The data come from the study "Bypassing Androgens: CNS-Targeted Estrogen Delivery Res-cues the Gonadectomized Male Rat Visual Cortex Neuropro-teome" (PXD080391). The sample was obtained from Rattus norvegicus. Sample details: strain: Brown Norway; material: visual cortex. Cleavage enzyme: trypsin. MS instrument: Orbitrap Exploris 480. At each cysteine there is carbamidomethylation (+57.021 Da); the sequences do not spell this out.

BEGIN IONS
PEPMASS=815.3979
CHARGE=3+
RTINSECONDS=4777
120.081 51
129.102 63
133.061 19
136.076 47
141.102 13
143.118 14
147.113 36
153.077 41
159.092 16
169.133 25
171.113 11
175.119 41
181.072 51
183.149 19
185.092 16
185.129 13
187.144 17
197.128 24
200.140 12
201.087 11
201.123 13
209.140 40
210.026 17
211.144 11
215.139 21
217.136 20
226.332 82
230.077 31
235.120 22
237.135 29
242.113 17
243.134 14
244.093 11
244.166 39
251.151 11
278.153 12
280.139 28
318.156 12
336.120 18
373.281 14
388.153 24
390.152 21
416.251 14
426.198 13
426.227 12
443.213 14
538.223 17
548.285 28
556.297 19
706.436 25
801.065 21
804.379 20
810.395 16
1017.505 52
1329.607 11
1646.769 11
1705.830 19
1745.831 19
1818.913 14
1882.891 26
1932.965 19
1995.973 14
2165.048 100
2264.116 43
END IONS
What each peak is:
136.076  Y immonium
159.092  W immonium
175.119  y(1)
336.120  b(3)
1646.769  y(13)
1745.831  y(14)
1882.891  y(15)
1995.973  y(16)
Peptide call: YGDILHVINASDDEWWQARR
Conf.: 0.90
Modifications: none; Formula: C109H158N32O33; Calculated mass: 2443.1669 Da; Cleavages seen: 6 of 19; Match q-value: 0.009; Protein's organism: Rattus norvegicus; Measured neutral mass: 2443.172 Da